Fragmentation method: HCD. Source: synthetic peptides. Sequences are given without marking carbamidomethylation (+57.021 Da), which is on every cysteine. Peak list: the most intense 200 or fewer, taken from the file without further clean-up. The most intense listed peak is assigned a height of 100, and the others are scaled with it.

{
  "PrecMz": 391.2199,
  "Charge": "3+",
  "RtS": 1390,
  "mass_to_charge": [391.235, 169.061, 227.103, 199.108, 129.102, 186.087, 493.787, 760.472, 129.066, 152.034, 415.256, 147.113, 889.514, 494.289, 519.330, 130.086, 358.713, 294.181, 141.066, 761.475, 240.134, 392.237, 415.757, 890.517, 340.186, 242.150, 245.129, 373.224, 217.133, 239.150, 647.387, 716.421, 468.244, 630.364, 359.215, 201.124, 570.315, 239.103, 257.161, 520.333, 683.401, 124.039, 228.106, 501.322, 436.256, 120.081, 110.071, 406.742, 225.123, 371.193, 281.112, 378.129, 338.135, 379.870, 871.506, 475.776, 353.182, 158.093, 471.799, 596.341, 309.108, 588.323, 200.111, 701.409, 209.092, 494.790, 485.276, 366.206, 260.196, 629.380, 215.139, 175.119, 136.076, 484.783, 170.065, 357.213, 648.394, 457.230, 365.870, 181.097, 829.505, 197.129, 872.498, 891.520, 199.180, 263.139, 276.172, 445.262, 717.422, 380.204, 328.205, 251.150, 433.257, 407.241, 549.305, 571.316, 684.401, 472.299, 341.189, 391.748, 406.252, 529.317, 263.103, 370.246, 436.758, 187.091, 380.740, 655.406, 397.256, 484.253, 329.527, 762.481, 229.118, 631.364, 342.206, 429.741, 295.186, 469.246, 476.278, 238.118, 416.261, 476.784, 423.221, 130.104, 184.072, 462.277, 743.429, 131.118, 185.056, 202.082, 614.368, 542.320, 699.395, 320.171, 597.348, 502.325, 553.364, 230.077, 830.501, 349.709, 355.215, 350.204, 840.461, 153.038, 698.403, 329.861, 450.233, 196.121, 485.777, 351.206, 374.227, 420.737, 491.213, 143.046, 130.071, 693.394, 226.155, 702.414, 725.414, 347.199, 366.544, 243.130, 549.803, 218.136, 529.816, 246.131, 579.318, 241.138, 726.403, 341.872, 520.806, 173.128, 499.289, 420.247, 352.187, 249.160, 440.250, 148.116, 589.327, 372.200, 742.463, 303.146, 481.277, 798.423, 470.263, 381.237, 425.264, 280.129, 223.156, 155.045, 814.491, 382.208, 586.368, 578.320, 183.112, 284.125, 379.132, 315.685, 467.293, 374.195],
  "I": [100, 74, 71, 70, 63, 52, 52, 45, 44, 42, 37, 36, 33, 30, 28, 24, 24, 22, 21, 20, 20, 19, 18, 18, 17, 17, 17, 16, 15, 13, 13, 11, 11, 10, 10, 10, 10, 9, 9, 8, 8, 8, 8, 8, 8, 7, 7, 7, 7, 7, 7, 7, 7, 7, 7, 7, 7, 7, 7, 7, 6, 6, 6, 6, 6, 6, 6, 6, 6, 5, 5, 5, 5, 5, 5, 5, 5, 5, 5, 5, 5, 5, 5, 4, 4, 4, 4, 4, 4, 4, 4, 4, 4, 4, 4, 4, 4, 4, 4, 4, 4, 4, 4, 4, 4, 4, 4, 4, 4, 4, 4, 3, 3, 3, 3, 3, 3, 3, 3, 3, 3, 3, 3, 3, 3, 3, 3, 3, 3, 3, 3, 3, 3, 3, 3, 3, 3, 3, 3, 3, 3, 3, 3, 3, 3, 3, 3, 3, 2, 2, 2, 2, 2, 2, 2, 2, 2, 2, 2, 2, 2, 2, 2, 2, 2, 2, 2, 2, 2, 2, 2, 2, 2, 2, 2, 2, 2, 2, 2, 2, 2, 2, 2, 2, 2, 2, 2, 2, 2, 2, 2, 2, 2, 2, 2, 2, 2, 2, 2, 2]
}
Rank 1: GQPELQKPFK (prob. 99%)
Modified residues: none
Elemental formula: C54H86N14O15
Precursor error: -1.6 ppm
Cleavages seen: 8 of 9
Observed mass: 1170.638 Da
Assignments:
m/z 120.081: imm(F)
m/z 129.102: y1-H2O
m/z 130.086: y1-NH3
m/z 130.104: y1-H2O isotope
m/z 147.113: y1
m/z 148.116: y1 isotope
m/z 158.093: a2
m/z 169.061: b2-NH3
m/z 170.065: b2-NH3 isotope
m/z 186.087: b2
m/z 187.091: b2 isotope
m/z 196.121: y3²⁺
m/z 276.172: y2-H2O
m/z 294.181: y2
m/z 295.186: y2 isotope
m/z 315.685: y5-NH3²⁺
m/z 329.527: y8³⁺
m/z 329.861: y8³⁺ isotope
m/z 340.186: int. PEL
m/z 341.189: int. PEL isotope
m/z 353.182: int. ELQ-H2O
m/z 370.246: int. LQK
m/z 371.193: int. ELQ
m/z 372.200: int. ELQ isotope
m/z 373.224: y3-H2O
m/z 374.227: y3-H2O isotope
m/z 380.740: y6²⁺
m/z 382.208: b7-H2O²⁺
m/z 436.256: y7-H2O²⁺
m/z 436.758: y7-H2O²⁺ isotope
m/z 445.262: y7²⁺
m/z 468.244: int. QPEL
m/z 469.246: int. QPEL isotope
m/z 484.783: y8-H2O²⁺
m/z 485.276: y8-NH3²⁺
m/z 485.777: y8-NH3²⁺ isotope
m/z 493.787: y8²⁺
m/z 494.289: y8²⁺ isotope
m/z 494.790: y8²⁺ 2nd isotope
m/z 499.289: int. ELQK
m/z 501.322: y4-H2O
m/z 502.325: y4-H2O isotope
m/z 519.330: y4
m/z 520.333: y4 isotope
m/z 549.305: y9-NH3²⁺
m/z 549.803: y9-NH3²⁺ isotope
m/z 596.341: int. PELQK
m/z 597.348: int. PELQK isotope
m/z 630.364: y5-NH3
m/z 631.364: y5-NH3 isotope
m/z 647.387: y5
m/z 648.394: y5 isotope
m/z 693.394: int. PELQKP
m/z 760.472: y6
m/z 761.475: y6 isotope
m/z 762.481: y6 2nd isotope
m/z 871.506: y7-H2O
m/z 889.514: y7
m/z 890.517: y7 isotope
m/z 891.520: y7 2nd isotope